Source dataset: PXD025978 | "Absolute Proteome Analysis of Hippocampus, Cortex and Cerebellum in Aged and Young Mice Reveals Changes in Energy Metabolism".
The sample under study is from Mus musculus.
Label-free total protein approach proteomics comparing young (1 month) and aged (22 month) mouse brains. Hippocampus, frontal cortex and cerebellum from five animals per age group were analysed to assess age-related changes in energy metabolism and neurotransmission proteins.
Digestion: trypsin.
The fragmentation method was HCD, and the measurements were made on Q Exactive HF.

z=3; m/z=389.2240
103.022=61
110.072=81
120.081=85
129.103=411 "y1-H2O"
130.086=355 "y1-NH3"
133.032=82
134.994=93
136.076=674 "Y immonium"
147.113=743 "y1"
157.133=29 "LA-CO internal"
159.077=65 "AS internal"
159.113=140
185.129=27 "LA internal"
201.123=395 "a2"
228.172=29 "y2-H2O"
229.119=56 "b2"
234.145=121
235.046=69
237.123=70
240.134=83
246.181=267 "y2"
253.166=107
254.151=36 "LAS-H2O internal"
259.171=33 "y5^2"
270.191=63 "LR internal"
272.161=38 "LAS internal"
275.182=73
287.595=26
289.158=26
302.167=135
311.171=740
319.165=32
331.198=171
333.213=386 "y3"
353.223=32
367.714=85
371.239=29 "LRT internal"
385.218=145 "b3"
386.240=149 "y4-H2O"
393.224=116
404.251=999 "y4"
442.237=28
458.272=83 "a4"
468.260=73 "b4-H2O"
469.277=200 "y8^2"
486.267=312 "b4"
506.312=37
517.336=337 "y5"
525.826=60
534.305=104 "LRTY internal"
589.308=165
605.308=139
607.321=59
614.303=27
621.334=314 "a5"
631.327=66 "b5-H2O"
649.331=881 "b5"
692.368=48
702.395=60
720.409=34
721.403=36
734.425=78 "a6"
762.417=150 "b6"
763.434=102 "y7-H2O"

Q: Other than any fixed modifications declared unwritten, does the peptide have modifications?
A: Nope.

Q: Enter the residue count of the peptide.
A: The peptide is 10 residues long.

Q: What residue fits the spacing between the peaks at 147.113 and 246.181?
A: Observed difference: 99.068. Matching residue: valine (V). Residue mass: 99.068.

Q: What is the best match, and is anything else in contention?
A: DLRTYLASVK
Conf.: 99%